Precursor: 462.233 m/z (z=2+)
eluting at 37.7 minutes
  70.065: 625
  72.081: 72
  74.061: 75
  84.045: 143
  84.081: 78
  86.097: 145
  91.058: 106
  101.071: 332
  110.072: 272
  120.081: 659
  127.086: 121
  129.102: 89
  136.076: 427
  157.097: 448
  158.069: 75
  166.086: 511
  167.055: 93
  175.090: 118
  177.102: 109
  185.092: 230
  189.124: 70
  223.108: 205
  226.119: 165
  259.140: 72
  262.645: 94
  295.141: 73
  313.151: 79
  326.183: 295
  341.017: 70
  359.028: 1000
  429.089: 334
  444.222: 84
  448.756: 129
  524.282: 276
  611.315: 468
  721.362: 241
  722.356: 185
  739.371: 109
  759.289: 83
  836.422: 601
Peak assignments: y2 +GL (189.12); y3 +H (326.18); y5 +PT (524.28); y5^2 (262.65); y6 +S (611.32); y7 +Q (739.37); y8 +P (836.42); b2 +SP (185.09); b3 +Q (313.15); y7-H2O (721.36); b3-H2O (295.14); a2 (157.10); int PQ (226.12); Imm-P (70.07); Imm-T (74.06); Imm-Q-NH3 (84.05); Imm-L/I (86.10); Imm-Q (101.07); Imm-H (110.07)
Proposed sequence: SPQSPTHGL
Probability: 99%
Modified residues: none
Chemical formula: C39H62N12O14
Monoisotopic mass: 922.4508 Da
Intensity explained: 51%
Cleavages seen: 6 of 8
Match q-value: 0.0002
Taxon: Homo sapiens

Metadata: Sample source (organism): Homo sapiens. Experimental condition: extract: MHC class I immunoprecipitated peptides. Protease: none. Acquisition instrument: orbitrap.